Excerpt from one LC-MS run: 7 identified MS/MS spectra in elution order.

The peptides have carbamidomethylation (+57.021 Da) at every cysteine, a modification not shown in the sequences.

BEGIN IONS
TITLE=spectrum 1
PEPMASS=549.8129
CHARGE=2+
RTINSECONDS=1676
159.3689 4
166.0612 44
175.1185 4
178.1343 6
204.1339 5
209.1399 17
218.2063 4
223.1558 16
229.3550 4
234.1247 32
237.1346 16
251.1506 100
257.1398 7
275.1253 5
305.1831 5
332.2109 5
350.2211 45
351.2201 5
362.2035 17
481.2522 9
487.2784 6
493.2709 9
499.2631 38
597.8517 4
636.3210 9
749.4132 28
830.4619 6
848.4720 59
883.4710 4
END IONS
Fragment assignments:
251.15	b2
848.47	y8
350.22	b3
499.26	y5
749.41	y7
362.20	y4
209.14	int HV-CO
223.16	a2
237.13	int HV
493.27	y9^2
481.25	y5-H2O
636.32	y6
830.46	y8-H2O
487.28	int HVLH
275.13	int HH
305.18	y3
332.21	b3-H2O
204.13	y2
Peptide: IHVLHHGTGK
Confidence in the match: 99%
Next best: none close
Calculated mass: 1097.6094 Da; Precursor error: +1.7 ppm; Explained intensity: 77%; Cleavages seen: 8 of 9; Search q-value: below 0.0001; Species: Homo sapiens; Neutral mass: 1097.611 Da

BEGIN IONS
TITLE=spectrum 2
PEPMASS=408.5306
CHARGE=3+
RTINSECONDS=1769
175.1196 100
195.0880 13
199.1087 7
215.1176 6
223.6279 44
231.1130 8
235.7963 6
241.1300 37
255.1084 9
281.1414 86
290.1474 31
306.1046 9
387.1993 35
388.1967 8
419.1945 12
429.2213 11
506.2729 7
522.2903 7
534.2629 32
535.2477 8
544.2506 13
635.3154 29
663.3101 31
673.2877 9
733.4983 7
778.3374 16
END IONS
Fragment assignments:
175.12	y1
281.14	y4^2
223.63	y3^2
241.13	b2-NH3
387.20	b3
534.26	b4
663.31	b5
290.15	y2
635.32	a5
778.34	b6
544.25	y4-NH3
419.19	y6^2
429.22	y3-NH3
673.29	y5-NH3
506.27	a4
215.12	y3-NH3^2
Peptide: TREFEDRDR
Confidence in the match: 99%
Next best: none close
Calculated mass: 1222.5691 Da; Precursor error: +0.7 ppm; Explained intensity: 86%; Cleavages seen: 6 of 8; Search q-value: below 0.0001; Species: Homo sapiens; Neutral mass: 1222.570 Da

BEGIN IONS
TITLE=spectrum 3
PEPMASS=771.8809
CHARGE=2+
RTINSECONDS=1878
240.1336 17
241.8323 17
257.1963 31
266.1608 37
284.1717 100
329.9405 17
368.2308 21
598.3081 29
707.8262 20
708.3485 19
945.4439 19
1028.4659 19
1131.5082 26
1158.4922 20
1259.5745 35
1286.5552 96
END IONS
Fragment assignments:
284.17	y2
1286.56	y10
266.16	y2-H2O
1259.57	b10
257.20	b2
598.31	y4
1131.51	b9
368.23	b3-H2O
707.83	y11^2
1028.47	y8
945.44	b8
Peptide: KKEEEATEWQHK
Confidence in the match: 90%
Next best: none close
Calculated mass: 1541.7474 Da; Precursor error: -0.1 ppm; Explained intensity: 83%; Cleavages seen: 6 of 11; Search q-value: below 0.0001; Species: Homo sapiens; Neutral mass: 1541.747 Da

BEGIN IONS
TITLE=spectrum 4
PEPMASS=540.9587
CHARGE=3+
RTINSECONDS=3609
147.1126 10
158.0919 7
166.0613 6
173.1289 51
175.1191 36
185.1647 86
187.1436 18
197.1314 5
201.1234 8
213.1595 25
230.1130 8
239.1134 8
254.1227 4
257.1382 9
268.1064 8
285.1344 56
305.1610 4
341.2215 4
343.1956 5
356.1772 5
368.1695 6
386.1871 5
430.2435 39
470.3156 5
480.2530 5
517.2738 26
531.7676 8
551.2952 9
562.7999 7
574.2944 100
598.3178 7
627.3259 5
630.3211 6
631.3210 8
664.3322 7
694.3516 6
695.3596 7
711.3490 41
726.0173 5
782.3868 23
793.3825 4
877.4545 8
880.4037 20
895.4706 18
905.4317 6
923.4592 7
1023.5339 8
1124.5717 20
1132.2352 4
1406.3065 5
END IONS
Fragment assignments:
574.29	y6
185.16	a2
285.13	int FH
711.35	y7
430.24	y4
175.12	y1
517.27	y5
213.16	b2
782.39	y8
1124.57	y11
895.47	y9
257.14	int FH-CO
631.32	y12^2
230.11	int TQ
877.45	y9-H2O
239.11	int HT
1023.53	y10
158.09	y1-NH3
695.36	b13^2
562.80	y11^2
343.20	int TQL
480.25	int HTQL
356.18	y7^2
Peptide: LVFHTQLAHGSPTGR
Confidence in the match: 99%
Next best: none close
Calculated mass: 1619.8532 Da; Precursor error: +0.6 ppm; Explained intensity: 71%; Cleavages seen: 12 of 14; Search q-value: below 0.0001; Species: Homo sapiens; Neutral mass: 1619.854 Da

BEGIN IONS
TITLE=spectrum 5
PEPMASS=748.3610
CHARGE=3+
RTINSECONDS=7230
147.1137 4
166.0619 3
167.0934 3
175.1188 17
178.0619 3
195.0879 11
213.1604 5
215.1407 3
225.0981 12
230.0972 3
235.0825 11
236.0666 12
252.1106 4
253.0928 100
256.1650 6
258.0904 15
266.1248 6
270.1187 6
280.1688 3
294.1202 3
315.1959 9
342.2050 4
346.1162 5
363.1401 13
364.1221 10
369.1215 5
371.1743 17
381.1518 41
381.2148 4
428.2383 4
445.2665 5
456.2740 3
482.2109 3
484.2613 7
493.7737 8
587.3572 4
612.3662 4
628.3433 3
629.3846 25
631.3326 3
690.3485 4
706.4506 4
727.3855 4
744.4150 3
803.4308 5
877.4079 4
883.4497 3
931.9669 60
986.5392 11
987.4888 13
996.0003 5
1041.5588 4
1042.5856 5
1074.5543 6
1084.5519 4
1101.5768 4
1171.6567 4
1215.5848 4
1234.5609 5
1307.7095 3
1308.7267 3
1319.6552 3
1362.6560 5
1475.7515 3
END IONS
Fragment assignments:
253.09	b2
931.97	y16^2
381.15	b3
629.38	y6
371.17	int PCI
175.12	y1
258.09	int PC
363.14	b3-H2O
987.49	y17-NH3^2
225.10	a2
986.54	y9
235.08	b2-H2O
364.12	b3-NH3
315.20	y6^2
493.77	y9^2
484.26	int PCII
266.12	int HQ
445.27	y4
996.00	y17^2
1362.66	y12-NH3
803.43	y14^2
1084.55	y10-NH3
1215.58	y11-NH3
727.39	y7-NH3
612.37	y6-NH3
690.35	y12^2
428.24	y4-NH3
1101.58	y10
230.10	int PC-CO
631.33	int PCIIF
883.45	y15^2
744.42	y7
1475.75	y13-NH3
Peptide: DHQPCIIFMDEIDAIGGRR
Confidence in the match: 99%
Next best: none close
Calculated mass: 2242.0623 Da; Precursor error: -0.5 ppm; Explained intensity: 76%; Cleavages seen: 11 of 18; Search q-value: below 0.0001; Species: Homo sapiens; Neutral mass: 2242.061 Da

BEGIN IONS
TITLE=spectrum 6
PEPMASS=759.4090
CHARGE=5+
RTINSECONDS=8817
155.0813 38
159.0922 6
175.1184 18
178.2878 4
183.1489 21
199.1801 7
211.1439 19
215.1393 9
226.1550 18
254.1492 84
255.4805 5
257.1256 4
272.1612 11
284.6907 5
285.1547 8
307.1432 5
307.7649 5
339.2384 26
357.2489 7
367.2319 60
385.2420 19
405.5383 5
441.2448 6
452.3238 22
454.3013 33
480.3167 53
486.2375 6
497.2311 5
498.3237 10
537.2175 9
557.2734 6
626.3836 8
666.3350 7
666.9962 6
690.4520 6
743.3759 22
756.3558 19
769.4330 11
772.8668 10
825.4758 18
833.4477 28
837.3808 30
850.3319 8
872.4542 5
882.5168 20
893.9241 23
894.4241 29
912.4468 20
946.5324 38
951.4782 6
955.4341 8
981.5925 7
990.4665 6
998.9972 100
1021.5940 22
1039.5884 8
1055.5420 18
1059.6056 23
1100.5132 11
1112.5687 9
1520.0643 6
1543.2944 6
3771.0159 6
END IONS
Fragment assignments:
999.00	y18^2
254.15	b3-H2O
367.23	b4-H2O
480.32	b5-H2O
155.08	int PG
837.38	y15^2
894.42	y16^2 iso1
893.92	y16^2
743.38	y7
1021.59	b10-H2O
183.15	int LP-CO
211.14	int LP
385.24	b4
175.12	y1
825.48	b8
1055.54	y19^2
272.16	b3
772.87	y14^2
498.32	b5
215.14	int LT
626.38	b6
357.25	a4
666.34	y18^3
990.47	y18-NH3^2
486.24	y4
441.24	int IQQA
257.13	int QQ
Peptide: ASLLIQQALTMFPGVLLPLLESCSVRPDASVSSHR
Confidence in the match: 90%
Next best: none close
Calculated mass: 3792.0066 Da; Precursor error: +0.5 ppm; Explained intensity: 61%; Cleavages seen: 13 of 34; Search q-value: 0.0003; Species: Homo sapiens; Neutral mass: 3792.009 Da

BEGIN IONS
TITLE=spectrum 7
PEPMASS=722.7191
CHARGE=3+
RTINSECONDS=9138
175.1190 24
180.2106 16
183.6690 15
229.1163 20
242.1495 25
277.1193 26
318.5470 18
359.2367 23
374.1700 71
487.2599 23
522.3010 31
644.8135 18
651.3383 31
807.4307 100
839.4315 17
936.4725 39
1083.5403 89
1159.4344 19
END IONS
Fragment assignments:
807.43	y7
1083.54	y9
374.17	int PFE
936.47	y8
651.34	y5
522.30	y4
242.15	int IQ
175.12	y1
359.24	y3
229.12	int VE
839.43	b7-H2O
Peptide: ELIQPFEILFEGVEYIAR
Confidence in the match: 90%
Next best: none close
Calculated mass: 2165.1409 Da; Precursor error: -2.5 ppm; Explained intensity: 78%; Cleavages seen: 7 of 17; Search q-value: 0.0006; Species: Homo sapiens; Neutral mass: 2165.135 Da

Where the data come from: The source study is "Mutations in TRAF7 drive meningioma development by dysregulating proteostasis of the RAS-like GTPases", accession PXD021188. This one is from Homo sapiens. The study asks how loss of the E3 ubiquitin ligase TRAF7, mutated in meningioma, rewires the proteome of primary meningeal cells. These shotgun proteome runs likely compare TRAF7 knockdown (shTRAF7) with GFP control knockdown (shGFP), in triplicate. The sample: material: primary meningeal cells; extract: tryptic digest, total proteome. Cleavage enzyme: trypsin. Measurements were performed with Q Exactive HF as the instrument.